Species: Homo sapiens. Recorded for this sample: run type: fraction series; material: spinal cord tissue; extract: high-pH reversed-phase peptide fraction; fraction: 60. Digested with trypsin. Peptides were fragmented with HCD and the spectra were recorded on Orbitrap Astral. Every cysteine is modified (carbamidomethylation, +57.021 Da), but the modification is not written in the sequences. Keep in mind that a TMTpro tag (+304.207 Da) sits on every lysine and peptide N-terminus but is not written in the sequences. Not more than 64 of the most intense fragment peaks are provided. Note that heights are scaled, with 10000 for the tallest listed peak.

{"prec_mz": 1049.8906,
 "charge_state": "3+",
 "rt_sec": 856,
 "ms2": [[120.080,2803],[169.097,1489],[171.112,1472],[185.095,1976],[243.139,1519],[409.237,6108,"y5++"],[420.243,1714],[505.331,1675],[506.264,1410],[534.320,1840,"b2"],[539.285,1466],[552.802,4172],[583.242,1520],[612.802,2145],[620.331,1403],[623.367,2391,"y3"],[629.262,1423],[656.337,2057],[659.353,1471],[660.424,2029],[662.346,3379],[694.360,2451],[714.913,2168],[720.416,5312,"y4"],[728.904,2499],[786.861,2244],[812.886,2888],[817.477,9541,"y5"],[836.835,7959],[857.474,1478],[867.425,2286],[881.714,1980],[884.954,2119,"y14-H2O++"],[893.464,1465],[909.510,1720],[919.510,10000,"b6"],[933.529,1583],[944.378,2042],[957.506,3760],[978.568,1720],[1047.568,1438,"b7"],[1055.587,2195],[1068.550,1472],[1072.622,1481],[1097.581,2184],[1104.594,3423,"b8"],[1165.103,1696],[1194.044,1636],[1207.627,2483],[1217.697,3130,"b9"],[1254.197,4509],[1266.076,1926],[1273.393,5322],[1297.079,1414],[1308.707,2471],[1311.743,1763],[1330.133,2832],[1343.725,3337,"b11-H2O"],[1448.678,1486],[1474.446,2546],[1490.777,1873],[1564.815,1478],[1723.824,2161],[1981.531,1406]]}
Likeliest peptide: TQASQVQGLGSLEEAVEALDPPGDK
Estimated confidence: 0.90
Molecular formula: C123[13C]14H225N31[15N]4O48
Calculated mass: 3146.6592 Da
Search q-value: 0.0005
Protein's organism: Homo sapiens
Measured neutral mass: 3146.650 Da
Stretches of unproven order: T1-Q2, A3-V6, G10-D20, G23-K25